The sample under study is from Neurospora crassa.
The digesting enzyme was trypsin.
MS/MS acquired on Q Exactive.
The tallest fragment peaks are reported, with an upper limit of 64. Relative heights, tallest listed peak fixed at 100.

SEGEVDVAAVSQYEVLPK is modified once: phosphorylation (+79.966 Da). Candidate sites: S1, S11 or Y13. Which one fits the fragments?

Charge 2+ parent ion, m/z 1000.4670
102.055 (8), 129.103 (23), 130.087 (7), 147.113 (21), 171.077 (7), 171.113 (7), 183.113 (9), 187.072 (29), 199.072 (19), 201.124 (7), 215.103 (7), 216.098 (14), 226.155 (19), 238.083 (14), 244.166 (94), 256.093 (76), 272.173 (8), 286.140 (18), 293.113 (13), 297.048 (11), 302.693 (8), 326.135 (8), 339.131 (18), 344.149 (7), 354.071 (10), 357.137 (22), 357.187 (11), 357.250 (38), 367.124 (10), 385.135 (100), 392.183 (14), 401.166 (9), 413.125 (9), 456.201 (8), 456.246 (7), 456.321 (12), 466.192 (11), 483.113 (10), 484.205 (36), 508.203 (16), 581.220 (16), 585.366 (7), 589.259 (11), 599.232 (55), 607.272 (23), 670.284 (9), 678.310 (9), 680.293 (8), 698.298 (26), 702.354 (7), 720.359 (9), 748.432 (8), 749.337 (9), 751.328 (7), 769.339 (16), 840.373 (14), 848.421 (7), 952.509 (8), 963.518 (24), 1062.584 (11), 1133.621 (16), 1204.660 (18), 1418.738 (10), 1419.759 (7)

The ion evidence from y(8) at 963.518, y(10) at 1133.621 and y(11) at 1204.660 matches a modified S1 and not a modification on S11. Judged by y(8) at 963.518, y(10) at 1133.621 and y(11) at 1204.660, the fit is to S1 and not to Y13. The peptide is S[+79.9663]EGEVDVAAVSQYEVLPK; the site is S1.

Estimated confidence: 99%
Explained peaks: y(1) at 147.113 | y(2) at 244.166 | y(3) at 357.250 | y(4) at 456.321 | y(5) at 585.366 | y(6) at 748.432 | y(8) at 963.518 | y(9) at 1062.584 | y(10) at 1133.621 | y(11) at 1204.660 | b(2) at 297.048 | b(3) at 354.071 | b(4) at 483.113 | y(1)-H2O at 129.103 | y(1)-NH3 at 130.087 | y(2)-H2O at 226.155 | b(2)-H3PO4 at 199.072 | b(3)-H3PO4 at 256.093 | b(4)-H3PO4 at 385.135 | b(5)-H3PO4 at 484.205 | b(6)-H3PO4 at 599.232 | b(7)-H3PO4 at 698.298 | b(8)-H3PO4 at 769.339 | b(9)-H3PO4 at 840.373 | int(VA) at 171.113 | int(EG) at 187.072 | int(VD) at 215.103 | int(SQ) at 216.098 | int(GEV) at 286.140 | int(YE) at 293.113 | int(YEV) at 392.183 | int(GEVD) at 401.166 | int(SQYE) at 508.203 | imm(E) at 102.055